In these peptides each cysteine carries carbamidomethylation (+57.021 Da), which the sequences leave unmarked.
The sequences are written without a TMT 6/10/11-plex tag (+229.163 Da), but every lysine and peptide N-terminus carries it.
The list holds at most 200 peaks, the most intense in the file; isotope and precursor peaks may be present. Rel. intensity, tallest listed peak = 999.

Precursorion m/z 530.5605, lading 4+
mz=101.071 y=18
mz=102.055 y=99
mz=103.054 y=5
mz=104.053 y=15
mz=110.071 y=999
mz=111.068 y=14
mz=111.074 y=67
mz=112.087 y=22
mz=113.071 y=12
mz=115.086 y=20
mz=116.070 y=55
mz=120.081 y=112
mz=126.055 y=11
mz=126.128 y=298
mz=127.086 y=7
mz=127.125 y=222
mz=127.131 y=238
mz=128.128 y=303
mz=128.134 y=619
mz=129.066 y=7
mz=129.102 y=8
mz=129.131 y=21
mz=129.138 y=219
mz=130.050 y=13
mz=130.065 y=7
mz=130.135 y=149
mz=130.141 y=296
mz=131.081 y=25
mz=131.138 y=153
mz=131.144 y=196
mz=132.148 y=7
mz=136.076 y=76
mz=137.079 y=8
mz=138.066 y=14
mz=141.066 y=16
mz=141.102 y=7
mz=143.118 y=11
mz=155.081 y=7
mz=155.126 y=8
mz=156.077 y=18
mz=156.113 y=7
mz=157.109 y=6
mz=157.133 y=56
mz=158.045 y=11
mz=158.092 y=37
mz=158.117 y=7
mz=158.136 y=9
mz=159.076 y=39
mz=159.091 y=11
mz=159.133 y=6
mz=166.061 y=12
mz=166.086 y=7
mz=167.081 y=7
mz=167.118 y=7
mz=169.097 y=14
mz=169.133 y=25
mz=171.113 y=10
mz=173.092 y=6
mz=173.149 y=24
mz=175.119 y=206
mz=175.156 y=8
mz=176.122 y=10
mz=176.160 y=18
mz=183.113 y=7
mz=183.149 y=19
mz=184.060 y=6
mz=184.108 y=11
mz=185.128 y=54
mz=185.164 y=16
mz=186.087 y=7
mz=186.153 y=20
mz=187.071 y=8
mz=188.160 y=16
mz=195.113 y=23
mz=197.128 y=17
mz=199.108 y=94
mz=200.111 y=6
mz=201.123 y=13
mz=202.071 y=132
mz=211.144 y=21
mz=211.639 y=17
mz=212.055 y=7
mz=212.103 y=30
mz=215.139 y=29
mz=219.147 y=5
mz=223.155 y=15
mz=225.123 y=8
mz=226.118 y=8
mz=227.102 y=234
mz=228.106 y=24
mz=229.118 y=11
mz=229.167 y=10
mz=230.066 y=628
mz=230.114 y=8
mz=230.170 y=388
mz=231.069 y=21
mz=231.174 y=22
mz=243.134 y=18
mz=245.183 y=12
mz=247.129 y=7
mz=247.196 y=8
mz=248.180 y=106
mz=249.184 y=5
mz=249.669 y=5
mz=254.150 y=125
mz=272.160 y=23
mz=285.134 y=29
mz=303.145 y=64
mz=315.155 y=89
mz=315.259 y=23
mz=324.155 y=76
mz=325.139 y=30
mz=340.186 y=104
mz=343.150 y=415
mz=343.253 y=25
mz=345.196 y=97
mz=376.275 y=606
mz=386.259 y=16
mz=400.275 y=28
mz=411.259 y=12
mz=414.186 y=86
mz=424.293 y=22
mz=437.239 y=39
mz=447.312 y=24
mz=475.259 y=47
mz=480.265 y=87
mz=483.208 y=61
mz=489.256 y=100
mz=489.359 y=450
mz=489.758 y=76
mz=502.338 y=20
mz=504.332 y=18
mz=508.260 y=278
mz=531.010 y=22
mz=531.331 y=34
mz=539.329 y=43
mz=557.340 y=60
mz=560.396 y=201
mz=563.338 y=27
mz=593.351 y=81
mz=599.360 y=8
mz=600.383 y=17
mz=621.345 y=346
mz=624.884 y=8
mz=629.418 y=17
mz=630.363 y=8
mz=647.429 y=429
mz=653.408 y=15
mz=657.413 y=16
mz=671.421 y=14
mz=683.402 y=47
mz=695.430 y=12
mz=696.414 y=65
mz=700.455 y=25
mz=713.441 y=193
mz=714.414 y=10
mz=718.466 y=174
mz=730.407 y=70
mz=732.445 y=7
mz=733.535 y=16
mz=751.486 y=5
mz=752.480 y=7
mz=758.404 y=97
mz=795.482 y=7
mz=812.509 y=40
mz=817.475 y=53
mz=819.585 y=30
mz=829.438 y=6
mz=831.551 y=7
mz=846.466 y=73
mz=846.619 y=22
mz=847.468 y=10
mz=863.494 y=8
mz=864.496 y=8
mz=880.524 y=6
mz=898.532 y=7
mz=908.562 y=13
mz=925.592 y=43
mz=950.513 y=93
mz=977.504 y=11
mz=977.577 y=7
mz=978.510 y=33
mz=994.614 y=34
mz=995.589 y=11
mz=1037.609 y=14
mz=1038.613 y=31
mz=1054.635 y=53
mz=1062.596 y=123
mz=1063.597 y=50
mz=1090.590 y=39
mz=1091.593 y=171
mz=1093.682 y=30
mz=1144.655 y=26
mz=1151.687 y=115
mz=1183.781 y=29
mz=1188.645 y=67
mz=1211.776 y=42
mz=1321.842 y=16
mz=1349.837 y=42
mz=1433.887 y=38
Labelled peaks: 175.119 [y1], 713.441 [y6], 812.509 [y7], 925.592 [y8], 1054.635 [y9], 1151.687 [y10], 345.196 [b1], 508.260 [b2], 621.345 [b3], 758.404 [b4], 157.109 [y1-H2O], 158.092 [y1-NH3], 599.360 [y5-NH3], 695.430 [y6-H2O], 696.414 [y6-NH3], 795.482 [y7-NH3], 908.562 [y8-NH3], 1037.609 [y9-NH3], 480.265 [a2], 593.351 [a3], 730.407 [a4], 324.155 [int(PPE)], 340.186 [int(PEI)], 437.239 [int(LPPE)], 539.329 [int(PATLR)], 102.055 [imm. E], 110.071 [imm. H], 112.087 [imm. R-NH3], 136.076 [imm. Y], 230.170 [intact tag], 126.128 [reporter], 127.125 [reporter], 127.131 [reporter], 128.128 [reporter], 128.134 [reporter], 129.131 [reporter], 129.138 [reporter], 130.135 [reporter], 130.141 [reporter], 131.138 [reporter], 131.144 [reporter], 111.074 [imm. H M+1], 132.148 [reporter M+1], 137.079 [imm. Y M+1], 176.122 [y1 M+1], 231.174 [intact tag M+1]
Peptide matches:
  DYLHLPPEIVPATLRR: 0.99
Modified residues: only the fixed ones
Error: -1.1 ppm
Intensity explained: 48%
Backbone bonds with an ion: 10 of 15
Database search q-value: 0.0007
Source protein: Small ribosomal subunit protein eS10 (RPS10, P46783)
Species: Homo sapiens
Order taken from the database: L5-P6, P11-R15

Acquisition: Origin (species): Homo sapiens. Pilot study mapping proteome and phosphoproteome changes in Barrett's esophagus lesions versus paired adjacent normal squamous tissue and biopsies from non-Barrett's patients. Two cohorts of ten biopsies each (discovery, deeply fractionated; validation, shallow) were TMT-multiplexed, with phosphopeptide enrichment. Experimental condition: material: esophageal biopsy; multiplexed: Barrett's esophagus, paired adjacent normal and non-Barrett's control biopsies. The protease used was trypsin. What were the spectra measured on? Q Exactive HF-X. Where isotope peaks gave a fragment's charge, it was converted to its singly charged m/z.